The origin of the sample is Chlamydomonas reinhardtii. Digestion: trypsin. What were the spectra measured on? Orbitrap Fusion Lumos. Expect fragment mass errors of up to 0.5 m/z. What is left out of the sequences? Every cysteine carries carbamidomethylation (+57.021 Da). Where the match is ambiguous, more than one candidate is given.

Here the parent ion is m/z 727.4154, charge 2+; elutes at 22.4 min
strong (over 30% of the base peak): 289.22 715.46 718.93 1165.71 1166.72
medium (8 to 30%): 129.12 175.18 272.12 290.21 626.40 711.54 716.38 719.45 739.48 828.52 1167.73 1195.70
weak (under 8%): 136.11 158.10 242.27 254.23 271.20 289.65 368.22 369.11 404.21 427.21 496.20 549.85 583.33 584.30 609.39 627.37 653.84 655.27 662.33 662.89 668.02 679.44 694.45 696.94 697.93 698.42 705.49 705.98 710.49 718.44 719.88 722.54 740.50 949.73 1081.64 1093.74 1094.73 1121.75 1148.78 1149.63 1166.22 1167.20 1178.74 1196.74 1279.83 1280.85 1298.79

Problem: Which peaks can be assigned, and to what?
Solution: 175.18 [y1], 289.22 [y2], 404.21 [y3], 715.46 [y6], 828.52 [y7], 549.85 [y9 2+], 242.27 [b2], 626.40 [b5], 739.48 [b6], 949.73 [b8], 1165.71 [b10], 1279.83 [b11], 158.10 [y1-NH3], 271.20 [y2-H2O], 272.12 [y2-NH3], 698.42 [y6-NH3], 1081.64 [y9-NH3], 1195.70 [y10-NH3], 609.39 [b5-NH3], 722.54 [b6-NH3], 1148.78 [b10-NH3], 711.54 [a6], 718.44 [precursor-H2O 2+], 627.37 [b5 M+1], 716.38 [y6 M+1], 740.50 [b6 M+1], 1149.63 [b10-NH3 M+1], 1196.74 [y10-NH3 M+1], 1280.85 [b11 M+1]

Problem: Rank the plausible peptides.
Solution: IKNNRIPLTDNR 0.99